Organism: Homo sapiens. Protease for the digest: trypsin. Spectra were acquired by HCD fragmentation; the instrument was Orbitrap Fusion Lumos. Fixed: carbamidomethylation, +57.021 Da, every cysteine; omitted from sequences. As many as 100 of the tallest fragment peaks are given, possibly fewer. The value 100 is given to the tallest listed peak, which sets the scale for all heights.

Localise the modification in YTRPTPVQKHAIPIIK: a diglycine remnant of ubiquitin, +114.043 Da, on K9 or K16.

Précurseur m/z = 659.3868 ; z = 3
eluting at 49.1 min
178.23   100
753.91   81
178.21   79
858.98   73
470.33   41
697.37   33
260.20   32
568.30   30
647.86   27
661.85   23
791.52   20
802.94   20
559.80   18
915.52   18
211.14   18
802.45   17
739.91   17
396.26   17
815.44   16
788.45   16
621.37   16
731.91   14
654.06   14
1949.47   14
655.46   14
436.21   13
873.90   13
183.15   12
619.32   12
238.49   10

The modification is placed on K9, which gives YTRPTPVQK[GG]HAIPIIK. y4 at 470.33, b12²⁺ at 753.91 and b14²⁺ at 858.98: consistent with K9, not with K16.

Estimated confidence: 0.99
Fragment ions: 753.91 [b12²⁺], 858.98 [b14²⁺], 470.33 [y4], 697.37 [b11²⁺], 260.20 [y2], 661.85 [b10²⁺], 791.52 [y7], 915.52 [b15²⁺], 211.14 [int(IP)], 802.45 [b13²⁺], 396.26 [y7²⁺], 815.44 [b7], 183.15 [int(IP-CO)], 619.32 [b5]